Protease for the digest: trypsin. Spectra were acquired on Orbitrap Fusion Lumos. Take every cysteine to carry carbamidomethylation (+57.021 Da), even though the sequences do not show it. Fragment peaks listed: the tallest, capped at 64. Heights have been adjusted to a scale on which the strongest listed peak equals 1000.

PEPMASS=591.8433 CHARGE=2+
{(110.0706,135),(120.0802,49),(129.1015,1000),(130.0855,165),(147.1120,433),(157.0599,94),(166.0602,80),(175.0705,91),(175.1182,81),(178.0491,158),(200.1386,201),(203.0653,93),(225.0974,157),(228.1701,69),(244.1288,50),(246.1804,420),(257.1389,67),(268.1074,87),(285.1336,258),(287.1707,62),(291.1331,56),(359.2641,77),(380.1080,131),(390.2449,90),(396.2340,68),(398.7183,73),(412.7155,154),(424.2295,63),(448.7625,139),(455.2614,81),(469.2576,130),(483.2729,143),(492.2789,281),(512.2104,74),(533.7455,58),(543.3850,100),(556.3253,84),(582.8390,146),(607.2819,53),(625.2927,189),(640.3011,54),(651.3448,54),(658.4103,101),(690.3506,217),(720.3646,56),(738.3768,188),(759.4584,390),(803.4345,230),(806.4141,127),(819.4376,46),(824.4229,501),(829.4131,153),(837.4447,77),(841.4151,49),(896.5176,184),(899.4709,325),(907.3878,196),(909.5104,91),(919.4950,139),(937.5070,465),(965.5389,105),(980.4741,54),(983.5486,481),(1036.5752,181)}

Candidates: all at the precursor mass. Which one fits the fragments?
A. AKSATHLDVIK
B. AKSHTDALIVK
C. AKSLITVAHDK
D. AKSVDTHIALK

Choose B, AKSHTDALIVK. Per candidate, the matched b and y ions number 12 for A, 20 for B, 9 for C and 9 for D.

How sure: 99%
Annotation: 110.0706 H immonium | 129.1015 y1-H2O | 130.0855 y1-NH3 | 147.1120 y1 | 200.1386 b2 | 225.0974 SH internal | 228.1701 y2-H2O | 246.1804 y2 | 287.1707 b3 | 359.2641 y3 | 396.2340 a4 | 412.7155 b8²⁺ | 424.2295 b4 | 448.7625 y8²⁺ | 469.2576 b9²⁺ | 483.2729 y9-H2O²⁺ | 492.2789 y9²⁺ | 543.3850 y5 | 556.3253 y10²⁺ | 582.8390 p-H2O²⁺ | 640.3011 b6 | 658.4103 y6 | 759.4584 y7 | 806.4141 b8-H2O | 824.4229 b8 | 896.5176 y8 | 909.5104 a9 | 919.4950 b9-H2O | 937.5070 b9 | 965.5389 y9-H2O | 983.5486 y9 | 1036.5752 b10